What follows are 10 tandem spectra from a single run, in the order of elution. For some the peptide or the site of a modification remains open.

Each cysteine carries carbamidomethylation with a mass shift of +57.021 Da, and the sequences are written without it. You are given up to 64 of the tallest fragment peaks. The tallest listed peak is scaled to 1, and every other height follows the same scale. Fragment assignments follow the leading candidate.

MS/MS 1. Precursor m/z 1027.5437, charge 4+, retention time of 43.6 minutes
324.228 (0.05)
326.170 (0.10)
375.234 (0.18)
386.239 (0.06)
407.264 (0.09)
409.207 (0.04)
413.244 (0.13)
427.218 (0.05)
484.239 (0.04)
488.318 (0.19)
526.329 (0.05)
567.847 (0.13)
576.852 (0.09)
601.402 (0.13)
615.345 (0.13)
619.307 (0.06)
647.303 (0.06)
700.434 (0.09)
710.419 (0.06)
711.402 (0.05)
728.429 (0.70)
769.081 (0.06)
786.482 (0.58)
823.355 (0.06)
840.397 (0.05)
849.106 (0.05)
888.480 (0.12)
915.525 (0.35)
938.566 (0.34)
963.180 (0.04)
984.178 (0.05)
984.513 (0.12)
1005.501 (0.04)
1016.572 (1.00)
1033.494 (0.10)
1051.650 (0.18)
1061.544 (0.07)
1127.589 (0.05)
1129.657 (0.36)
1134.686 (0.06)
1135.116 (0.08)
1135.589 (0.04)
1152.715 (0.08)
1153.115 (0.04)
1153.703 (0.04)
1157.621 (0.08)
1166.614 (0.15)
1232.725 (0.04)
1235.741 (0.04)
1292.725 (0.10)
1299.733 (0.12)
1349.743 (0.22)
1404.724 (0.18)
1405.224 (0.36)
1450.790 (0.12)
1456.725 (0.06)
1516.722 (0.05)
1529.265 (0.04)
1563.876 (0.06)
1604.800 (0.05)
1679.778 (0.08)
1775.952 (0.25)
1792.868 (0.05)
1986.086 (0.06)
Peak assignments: no assignments
Possible identities: unidentified
Observed mass: 4106.146 Da

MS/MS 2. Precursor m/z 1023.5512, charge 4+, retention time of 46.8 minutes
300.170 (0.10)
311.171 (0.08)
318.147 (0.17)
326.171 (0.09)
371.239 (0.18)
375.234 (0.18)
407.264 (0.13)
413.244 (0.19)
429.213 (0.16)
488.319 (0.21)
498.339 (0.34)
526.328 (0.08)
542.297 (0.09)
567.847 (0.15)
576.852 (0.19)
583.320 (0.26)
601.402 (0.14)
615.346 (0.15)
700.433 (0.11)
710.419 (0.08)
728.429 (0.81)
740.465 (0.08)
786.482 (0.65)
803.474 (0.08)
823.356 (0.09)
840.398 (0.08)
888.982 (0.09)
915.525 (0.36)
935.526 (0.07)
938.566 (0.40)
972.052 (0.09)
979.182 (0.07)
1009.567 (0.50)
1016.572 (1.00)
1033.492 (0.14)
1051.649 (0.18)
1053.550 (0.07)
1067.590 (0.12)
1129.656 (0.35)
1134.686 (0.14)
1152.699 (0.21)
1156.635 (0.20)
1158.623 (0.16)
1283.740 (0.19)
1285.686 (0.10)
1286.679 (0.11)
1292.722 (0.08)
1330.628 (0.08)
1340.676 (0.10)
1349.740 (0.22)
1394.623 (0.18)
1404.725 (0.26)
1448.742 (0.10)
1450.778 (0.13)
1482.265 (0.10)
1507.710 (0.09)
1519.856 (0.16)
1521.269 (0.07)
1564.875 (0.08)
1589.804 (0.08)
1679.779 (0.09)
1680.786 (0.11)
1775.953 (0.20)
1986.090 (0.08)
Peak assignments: no assignments
Possible identities: unassigned
Observed mass: 4090.176 Da

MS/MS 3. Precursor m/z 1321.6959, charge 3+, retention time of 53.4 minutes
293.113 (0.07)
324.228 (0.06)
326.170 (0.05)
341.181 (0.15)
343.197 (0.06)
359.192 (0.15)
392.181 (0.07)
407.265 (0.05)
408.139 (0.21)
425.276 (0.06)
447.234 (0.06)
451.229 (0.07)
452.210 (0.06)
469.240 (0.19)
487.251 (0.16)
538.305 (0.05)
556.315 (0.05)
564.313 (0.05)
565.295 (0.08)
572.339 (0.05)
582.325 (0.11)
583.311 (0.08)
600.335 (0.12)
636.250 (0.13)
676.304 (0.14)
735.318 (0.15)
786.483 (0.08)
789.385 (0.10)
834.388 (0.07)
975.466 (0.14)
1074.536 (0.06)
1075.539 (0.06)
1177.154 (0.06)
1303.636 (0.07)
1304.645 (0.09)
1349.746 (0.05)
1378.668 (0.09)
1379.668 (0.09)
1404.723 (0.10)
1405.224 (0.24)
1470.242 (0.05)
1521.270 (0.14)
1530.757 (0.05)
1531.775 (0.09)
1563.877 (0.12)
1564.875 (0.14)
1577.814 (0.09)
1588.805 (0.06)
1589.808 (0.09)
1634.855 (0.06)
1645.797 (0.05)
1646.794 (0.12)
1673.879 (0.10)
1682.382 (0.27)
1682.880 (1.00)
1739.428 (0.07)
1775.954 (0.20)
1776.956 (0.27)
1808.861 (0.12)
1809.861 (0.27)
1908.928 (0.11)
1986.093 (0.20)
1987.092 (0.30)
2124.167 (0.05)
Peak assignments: no assignments
Possible identities: no peptide assigned
Observed mass: 3962.066 Da

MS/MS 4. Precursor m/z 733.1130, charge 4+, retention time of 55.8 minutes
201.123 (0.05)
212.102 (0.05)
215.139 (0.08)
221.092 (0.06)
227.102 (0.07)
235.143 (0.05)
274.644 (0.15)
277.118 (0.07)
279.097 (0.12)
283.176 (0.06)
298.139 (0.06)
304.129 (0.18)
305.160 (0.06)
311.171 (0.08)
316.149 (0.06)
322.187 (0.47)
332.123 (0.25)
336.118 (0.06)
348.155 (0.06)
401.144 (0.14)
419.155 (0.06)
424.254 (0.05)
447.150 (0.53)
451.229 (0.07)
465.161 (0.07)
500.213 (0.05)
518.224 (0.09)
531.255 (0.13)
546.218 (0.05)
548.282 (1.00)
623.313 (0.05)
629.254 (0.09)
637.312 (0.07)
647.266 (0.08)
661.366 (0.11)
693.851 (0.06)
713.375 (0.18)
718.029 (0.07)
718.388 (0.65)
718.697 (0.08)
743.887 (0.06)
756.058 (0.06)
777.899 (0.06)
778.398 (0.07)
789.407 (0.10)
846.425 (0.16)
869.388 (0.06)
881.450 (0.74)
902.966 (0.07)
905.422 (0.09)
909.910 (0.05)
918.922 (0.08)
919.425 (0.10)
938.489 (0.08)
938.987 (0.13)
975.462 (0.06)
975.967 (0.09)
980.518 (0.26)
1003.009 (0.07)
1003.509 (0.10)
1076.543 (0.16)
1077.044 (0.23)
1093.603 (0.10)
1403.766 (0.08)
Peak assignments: [(322.19, "y2 +FR"), (451.23, "y3 +E"), (548.28, "y4 +P"), (274.64, "y4²⁺"), (661.37, "y5 +I"), (718.39, "y6 +G"), (881.45, "y7 +Y"), (980.52, "y8 +V"), (1093.60, "y9 +L"), (1403.77, "y13"), (777.90, "y14²⁺ +E(na)"), (846.43, "y15²⁺ +H"), (902.97, "y16²⁺ +L"), (938.49, "y17²⁺ +A"), (1003.01, "y18²⁺ +E"), (1076.54, "y19²⁺ +F"), (718.03, "y19³⁺"), (789.41, "y21³⁺ +TI"), (465.16, "b4"), (869.39, "b16²⁺"), (918.92, "b17²⁺ +V"), (975.46, "b18²⁺ +L"), (305.16, "y2-NH3"), (531.26, "y4-NH3"), (332.12, "b3-H2O"), (447.15, "b4-H2O"), (546.22, "b5-H2O"), (647.27, "b6-H2O"), (909.91, "b17-H2O²⁺"), (201.12, "internal VT"), (212.10, "internal PGG"), (215.14, "internal TI"), (221.09, "internal GY"), (227.10, "internal PE"), (277.12, "internal FE"), (279.10, "internal YD"), (298.14, "internal DVT-H2O"), (311.17, "internal PGGV"), (316.15, "internal DVT"), (336.12, "internal GYD"), (348.16, "internal FEA"), (424.25, "internal PGGVL"), (778.40, "y14²⁺ isotope"), (919.43, "b17²⁺ isotope"), (938.99, "y17²⁺ isotope"), (975.97, "b18²⁺ isotope"), (1003.51, "y18²⁺ isotope"), (1077.04, "y19²⁺ isotope")]
Possible identities: {"EGYDVTIFEALHEPGGVLVYGIPEFR + a sodium ion in place of a proton (+21.982 Da) (site open)": "90%"}
Observed mass: 2928.423 Da

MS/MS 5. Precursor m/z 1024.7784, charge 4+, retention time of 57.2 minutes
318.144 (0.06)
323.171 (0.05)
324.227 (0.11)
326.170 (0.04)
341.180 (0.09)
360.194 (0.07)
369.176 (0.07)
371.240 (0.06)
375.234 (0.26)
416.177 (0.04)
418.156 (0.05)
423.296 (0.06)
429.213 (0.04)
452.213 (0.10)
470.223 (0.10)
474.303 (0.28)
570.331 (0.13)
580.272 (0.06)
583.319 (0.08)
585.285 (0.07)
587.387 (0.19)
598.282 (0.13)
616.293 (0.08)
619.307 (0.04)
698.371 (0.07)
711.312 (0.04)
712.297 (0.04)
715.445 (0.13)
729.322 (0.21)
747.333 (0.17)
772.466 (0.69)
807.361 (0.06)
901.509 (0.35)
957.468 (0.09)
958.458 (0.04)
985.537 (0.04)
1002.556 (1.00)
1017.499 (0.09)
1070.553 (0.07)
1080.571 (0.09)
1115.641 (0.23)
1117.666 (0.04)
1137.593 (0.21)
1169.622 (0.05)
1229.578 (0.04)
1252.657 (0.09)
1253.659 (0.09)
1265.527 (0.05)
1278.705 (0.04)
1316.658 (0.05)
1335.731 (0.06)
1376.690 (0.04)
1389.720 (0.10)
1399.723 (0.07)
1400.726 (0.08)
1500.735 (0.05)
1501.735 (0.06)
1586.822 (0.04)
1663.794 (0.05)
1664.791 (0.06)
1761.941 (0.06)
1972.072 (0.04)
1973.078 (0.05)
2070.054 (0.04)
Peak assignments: [(375.23, "y3 +LSR"), (474.30, "y4 +V"), (587.39, "y5 +I"), (715.45, "y6 +Q"), (772.47, "y7 +G"), (901.51, "y8 +E"), (1002.56, "y9 +T"), (1115.64, "y10 +I"), (1278.71, "y11 +Y"), (1335.73, "y12 +G"), (1761.94, "y16"), (1972.07, "y18 +PI"), (1389.72, "y25²⁺"), (616.29, "b6"), (747.33, "b7 +M"), (957.47, "b9 +PI"), (1070.55, "b10 +L"), (1169.62, "b11 +V"), (1316.66, "b12 +M(ox)"), (985.54, "y9-NH3"), (369.18, "b4-H2O"), (470.22, "b5-H2O"), (598.28, "b6-H2O"), (729.32, "b7-H2O"), (1252.66, "b12-CH4SO"), (324.23, "internal PIL"), (326.17, "internal IPD"), (360.19, "internal LVM(ox)"), (416.18, "internal TEGQ"), (423.30, "internal PILV"), (570.33, "internal PILVM(ox)"), (1253.66, "b12-CH4SO isotope"), (1973.08, "y18 isotope")]
Possible identities: {"EGSITQMPILVM(ox)PQDDITHPIPDLTGYITEGQIVLSR isolated at M+2": "99%"}
Backbone bonds with an ion: 18 of 36
Observed mass: 4095.084 Da (M+2 peak)

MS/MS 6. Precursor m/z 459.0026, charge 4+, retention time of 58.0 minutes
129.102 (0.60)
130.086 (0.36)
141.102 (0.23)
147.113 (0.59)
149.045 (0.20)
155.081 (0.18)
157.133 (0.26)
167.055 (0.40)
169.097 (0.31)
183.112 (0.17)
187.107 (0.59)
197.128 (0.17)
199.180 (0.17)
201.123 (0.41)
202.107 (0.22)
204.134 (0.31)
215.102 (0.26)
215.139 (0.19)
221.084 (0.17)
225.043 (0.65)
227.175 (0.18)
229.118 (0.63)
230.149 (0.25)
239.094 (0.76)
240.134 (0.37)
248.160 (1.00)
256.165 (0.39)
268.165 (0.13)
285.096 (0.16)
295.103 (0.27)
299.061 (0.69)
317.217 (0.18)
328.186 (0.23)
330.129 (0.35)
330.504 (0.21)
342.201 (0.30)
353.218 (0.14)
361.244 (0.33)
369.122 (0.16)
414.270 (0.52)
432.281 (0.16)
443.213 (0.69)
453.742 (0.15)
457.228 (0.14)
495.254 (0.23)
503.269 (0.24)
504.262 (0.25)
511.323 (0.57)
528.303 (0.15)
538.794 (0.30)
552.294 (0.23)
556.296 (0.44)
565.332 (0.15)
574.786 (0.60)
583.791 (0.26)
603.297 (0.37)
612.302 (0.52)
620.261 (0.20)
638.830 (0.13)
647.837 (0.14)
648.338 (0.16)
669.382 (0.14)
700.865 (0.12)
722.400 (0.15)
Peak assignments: [(147.11, "y1 +K"), (317.22, "y3 +GI"), (414.27, "y4 +P"), (511.32, "y5 +P"), (256.17, "y5²⁺"), (552.29, "y11²⁺"), (722.40, "y15²⁺"), (129.10, "y1-H2O"), (130.09, "y1-NH3"), (215.14, "a2")]
Possible identities: {"ELFGGLIAIVDGVPPGIK plus a calcium ion in place of two protons (+37.947 Da), site not determined": "40%"}
Observed mass: 1831.981 Da

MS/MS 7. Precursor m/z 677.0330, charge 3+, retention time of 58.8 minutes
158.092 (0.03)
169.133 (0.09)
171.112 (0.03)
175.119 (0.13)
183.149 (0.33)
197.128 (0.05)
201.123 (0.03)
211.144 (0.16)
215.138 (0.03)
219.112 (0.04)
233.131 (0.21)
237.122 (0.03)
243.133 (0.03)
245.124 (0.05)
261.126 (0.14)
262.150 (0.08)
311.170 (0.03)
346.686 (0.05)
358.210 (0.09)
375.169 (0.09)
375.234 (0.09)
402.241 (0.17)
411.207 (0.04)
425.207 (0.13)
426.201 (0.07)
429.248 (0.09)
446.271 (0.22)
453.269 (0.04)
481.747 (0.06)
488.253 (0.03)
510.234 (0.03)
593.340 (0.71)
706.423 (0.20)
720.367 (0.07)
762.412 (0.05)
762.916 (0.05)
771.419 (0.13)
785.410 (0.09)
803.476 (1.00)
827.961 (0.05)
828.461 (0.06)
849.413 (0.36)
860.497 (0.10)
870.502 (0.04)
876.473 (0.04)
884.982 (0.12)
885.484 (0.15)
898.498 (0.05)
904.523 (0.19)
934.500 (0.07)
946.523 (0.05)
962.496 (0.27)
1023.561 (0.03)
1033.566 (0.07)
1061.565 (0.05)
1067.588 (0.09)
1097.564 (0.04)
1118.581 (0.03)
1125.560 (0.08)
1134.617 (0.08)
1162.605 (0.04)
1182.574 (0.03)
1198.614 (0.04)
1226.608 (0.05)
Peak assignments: [(175.12, "y1 +R"), (262.15, "y2 +S"), (375.23, "y3 +I"), (446.27, "y4 +A"), (593.34, "y5 +F"), (706.42, "y6 +I"), (803.48, "y7 +P"), (402.24, "y7²⁺"), (904.52, "y8 +T"), (1067.59, "y9 +Y"), (771.42, "y13²⁺"), (827.96, "y14²⁺ +L"), (884.98, "y15²⁺ +N"), (261.13, "b2 +M(ox)L"), (375.17, "b3 +N"), (488.25, "b4 +L"), (849.41, "b7 +PLE(na)"), (962.50, "b8 +L"), (1125.56, "b9 +Y"), (1226.61, "b10 +T"), (158.09, "y1-NH3"), (245.12, "y2-NH3"), (358.21, "y3-NH3"), (429.25, "y4-NH3"), (762.41, "y13-H2O²⁺"), (876.47, "y15-NH3²⁺"), (197.13, "b2-CH4SO"), (311.17, "b3-CH4SO"), (785.41, "b7-CH4SO"), (898.50, "b8-CH4SO"), (1061.57, "b9-CH4SO"), (1162.61, "b10-CH4SO"), (233.13, "a2"), (934.50, "a8"), (1097.56, "a9"), (1198.61, "a10"), (183.15, "internal LP-CO"), (201.12, "internal IS"), (211.14, "internal LP"), (219.11, "internal FA"), (762.92, "y13-H2O²⁺ isotope"), (828.46, "y14²⁺ isotope"), (885.48, "y15²⁺ isotope")]
Possible identities: {"M(ox)LNLPLELYTPIFAISR and a sodium ion in place of a proton (+21.982 Da), position not fixed by the fragments": "90%"}
Observed mass: 2028.077 Da

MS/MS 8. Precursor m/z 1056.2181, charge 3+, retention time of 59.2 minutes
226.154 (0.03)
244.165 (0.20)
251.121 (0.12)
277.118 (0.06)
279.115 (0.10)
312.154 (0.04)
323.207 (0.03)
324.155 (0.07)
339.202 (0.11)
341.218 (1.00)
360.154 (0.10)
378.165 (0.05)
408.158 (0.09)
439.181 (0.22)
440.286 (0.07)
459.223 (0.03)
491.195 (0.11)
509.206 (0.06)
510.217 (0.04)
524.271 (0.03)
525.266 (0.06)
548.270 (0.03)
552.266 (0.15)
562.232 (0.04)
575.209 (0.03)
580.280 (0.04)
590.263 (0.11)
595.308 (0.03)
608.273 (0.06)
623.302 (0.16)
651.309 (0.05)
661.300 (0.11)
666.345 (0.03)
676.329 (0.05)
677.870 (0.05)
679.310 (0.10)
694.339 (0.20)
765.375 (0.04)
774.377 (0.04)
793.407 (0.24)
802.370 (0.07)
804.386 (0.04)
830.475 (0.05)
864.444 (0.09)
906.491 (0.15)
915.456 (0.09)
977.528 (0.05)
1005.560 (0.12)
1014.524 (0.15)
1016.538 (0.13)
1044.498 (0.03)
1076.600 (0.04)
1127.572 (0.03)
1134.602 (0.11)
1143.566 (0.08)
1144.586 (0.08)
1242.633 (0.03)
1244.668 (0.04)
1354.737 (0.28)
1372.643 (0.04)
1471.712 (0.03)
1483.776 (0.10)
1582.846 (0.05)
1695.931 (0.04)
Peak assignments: [(244.17, "y2 +PK"), (341.22, "y3 +P"), (440.29, "y4 +V"), (830.48, "y8"), (1016.54, "y10 +GE"), (1354.74, "y13 +PIQ"), (677.87, "y13²⁺"), (1483.78, "y14 +E"), (1582.85, "y15 +V"), (1695.93, "y16 +L"), (1244.67, "y24²⁺"), (279.12, "b2 +MF"), (408.16, "b3 +E"), (509.21, "b4 +T"), (608.27, "b5 +V"), (679.31, "b6 +A"), (1372.64, "b13"), (1471.71, "b14 +V"), (226.15, "y2-H2O"), (323.21, "y3-H2O"), (1127.57, "y11-NH3"), (491.20, "b4-H2O"), (590.26, "b5-H2O"), (661.30, "b6-H2O"), (251.12, "a2"), (580.28, "a5"), (277.12, "internal FE"), (324.16, "internal PPE"), (339.20, "internal PIQ"), (360.15, "internal FET-H2O"), (378.17, "internal FET"), (525.27, "internal PIQGE"), (552.27, "internal PPED(me)V"), (623.30, "internal PPED(me)VA")]
Possible identities: {"MFETVAPPED(me)VAAVLVEPIQGEGGYIVPPK": "60%", "MFETVAPPE(me)DVAAVLVEPIQGEGGYIVPPK": "25%"}
Observed mass: 3165.632 Da

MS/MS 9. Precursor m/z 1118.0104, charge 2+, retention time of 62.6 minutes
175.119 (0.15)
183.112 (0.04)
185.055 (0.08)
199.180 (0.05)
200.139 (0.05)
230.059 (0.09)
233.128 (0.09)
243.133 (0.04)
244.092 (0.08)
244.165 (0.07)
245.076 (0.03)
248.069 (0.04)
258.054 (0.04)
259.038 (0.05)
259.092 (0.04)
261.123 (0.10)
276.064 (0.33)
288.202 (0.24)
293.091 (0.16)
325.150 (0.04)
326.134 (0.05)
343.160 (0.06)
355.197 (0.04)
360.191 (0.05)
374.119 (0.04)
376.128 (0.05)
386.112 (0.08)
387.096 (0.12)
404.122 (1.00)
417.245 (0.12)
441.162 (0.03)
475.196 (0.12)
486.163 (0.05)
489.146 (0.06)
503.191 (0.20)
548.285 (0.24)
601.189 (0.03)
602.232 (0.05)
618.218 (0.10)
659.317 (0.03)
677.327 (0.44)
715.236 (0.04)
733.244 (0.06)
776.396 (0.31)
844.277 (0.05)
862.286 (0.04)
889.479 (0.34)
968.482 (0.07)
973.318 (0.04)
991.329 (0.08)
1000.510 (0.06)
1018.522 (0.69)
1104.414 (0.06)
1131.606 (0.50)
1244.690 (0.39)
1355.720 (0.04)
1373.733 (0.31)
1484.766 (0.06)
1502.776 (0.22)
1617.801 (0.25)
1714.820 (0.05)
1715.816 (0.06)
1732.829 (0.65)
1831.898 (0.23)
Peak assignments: [(175.12, "y1 +R"), (417.25, "y3 +E(me)V"), (548.29, "y4 +M"), (677.33, "y5 +E"), (776.40, "y6 +V"), (889.48, "y7 +L"), (1018.52, "y8 +E"), (1131.61, "y9 +I"), (1244.69, "y10 +L"), (1373.73, "y11 +E"), (1502.78, "y12 +E"), (1617.80, "y13 +D"), (1732.83, "y14 +D"), (1831.90, "y15 +V"), (276.06, "b2 +CD"), (404.12, "b3 +Q"), (503.19, "b4 +V"), (618.22, "b5 +D"), (733.24, "b6 +D"), (862.29, "b7 +E"), (991.33, "b8 +E"), (1104.41, "b9 +L"), (659.32, "y5-H2O"), (1000.51, "y8-H2O"), (1355.72, "y11-H2O"), (1484.77, "y12-H2O"), (1714.82, "y14-H2O"), (1715.82, "y14-NH3"), (258.05, "b2-H2O"), (386.11, "b3-H2O"), (387.10, "b3-NH3"), (486.16, "b4-NH3"), (601.19, "b5-NH3"), (715.24, "b6-H2O"), (844.28, "b7-H2O"), (973.32, "b8-H2O"), (248.07, "a2"), (376.13, "a3"), (475.20, "a4"), (243.13, "internal EL"), (244.09, "internal DQ"), (245.08, "internal DE"), (259.09, "internal EE"), (343.16, "internal DQV"), (374.12, "internal DEE"), (489.15, "internal DDEE")]
Possible identities: {"CDQVDDEELIELVEME(me)VR": "75%", "CDQVDDEELIELVEMEVR(me)": "5%"}
Observed mass: 2234.006 Da

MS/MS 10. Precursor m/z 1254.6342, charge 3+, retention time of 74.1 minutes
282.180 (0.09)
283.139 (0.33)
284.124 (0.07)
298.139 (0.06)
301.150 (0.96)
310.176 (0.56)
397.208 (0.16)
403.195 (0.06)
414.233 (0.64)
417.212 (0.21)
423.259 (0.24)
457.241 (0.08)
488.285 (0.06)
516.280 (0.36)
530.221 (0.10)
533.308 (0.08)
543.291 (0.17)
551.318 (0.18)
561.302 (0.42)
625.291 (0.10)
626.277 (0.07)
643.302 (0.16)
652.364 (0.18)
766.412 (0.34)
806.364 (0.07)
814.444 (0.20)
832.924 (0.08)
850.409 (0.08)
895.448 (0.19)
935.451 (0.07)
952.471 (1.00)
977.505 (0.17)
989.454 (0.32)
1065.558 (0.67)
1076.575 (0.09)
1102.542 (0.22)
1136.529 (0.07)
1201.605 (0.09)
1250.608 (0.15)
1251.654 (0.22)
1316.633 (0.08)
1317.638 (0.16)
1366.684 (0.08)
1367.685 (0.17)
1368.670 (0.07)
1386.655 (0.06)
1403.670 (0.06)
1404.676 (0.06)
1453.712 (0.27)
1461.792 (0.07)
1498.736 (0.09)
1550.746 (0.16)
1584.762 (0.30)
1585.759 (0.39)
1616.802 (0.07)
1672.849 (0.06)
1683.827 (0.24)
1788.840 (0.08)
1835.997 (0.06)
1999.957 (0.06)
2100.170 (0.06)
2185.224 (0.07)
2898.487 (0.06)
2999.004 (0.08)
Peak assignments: [(310.18, "y2 +YK"), (423.26, "y3 +I"), (551.32, "y4 +Q"), (652.36, "y5 +T"), (766.41, "y6 +N"), (895.45, "y7 +E"), (952.47, "y8 +G"), (1065.56, "y9 +I"), (1251.65, "y11 +SV"), (1366.68, "y12 +D"), (1453.71, "y13 +S"), (1584.76, "y14 +M"), (1683.83, "y15 +V"), (301.15, "b3 +NSV"), (414.23, "b4 +L"), (561.30, "b5 +F"), (814.44, "b8 +PGV"), (977.51, "b9 +Y"), (1076.58, "b10 +V"), (533.31, "y4-H2O"), (935.45, "y8-NH3"), (283.14, "b3-H2O"), (284.12, "b3-NH3"), (397.21, "b4-NH3"), (543.29, "b5-H2O"), (1403.67, "b14-NH3"), (417.21, "internal PGVY"), (457.24, "internal NTQI"), (516.28, "internal PGVYV"), (1367.69, "y12 isotope"), (1404.68, "b14-NH3 isotope"), (1585.76, "y14 isotope")]
Possible identities: {"NSVLFPGVYVSEGAEIVDSIVMSDSVIGENTQIYK isolated at M+2": "99%"}
Backbone bonds with an ion: 19 of 34
Observed mass: 3760.881 Da (M+2 peak)

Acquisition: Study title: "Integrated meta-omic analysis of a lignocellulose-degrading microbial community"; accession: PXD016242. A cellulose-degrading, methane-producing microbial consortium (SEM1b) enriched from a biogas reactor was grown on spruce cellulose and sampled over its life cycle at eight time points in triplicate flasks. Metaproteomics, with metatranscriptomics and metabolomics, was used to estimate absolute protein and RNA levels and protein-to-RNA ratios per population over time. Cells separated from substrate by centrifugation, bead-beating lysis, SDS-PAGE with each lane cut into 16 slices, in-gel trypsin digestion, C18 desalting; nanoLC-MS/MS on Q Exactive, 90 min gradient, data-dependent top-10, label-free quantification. The enzyme used for digestion was trypsin. Run on Q Exactive, fragmented with HCD.